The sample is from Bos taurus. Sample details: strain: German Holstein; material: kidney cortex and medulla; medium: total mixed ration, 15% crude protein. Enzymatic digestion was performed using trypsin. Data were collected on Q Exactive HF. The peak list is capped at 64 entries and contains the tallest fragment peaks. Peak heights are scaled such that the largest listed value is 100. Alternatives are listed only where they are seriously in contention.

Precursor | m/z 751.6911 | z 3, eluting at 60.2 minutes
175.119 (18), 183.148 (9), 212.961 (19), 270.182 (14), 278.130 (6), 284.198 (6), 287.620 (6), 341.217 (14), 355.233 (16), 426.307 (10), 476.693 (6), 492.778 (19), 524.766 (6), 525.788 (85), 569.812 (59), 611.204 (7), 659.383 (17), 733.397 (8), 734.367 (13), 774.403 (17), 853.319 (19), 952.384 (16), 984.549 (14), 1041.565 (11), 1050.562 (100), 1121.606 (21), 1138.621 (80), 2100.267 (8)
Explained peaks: 175.119: y1; 284.198: internal-GLL; 492.778: y9(2+); 569.812: y11(2+); 611.204: b5; 659.383: y6; 774.403: y7; 853.319: b7; 952.384: b8; 984.549: y9; 1041.565: y10; 1121.606: y11-NH3; 1138.621: y11
Best match: YQM[Oxidation]GDQNVYPGPIDNSGLLR, 90%
Modified residues: oxidation on M3 | Intensity explained: 49% | Bond coverage: 9 of 19 | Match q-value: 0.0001 | Observed mass: 2252.051 Da | Order not fixed by the main ion series: Y1-D5, Q6-N7, P12-I13, N15-L19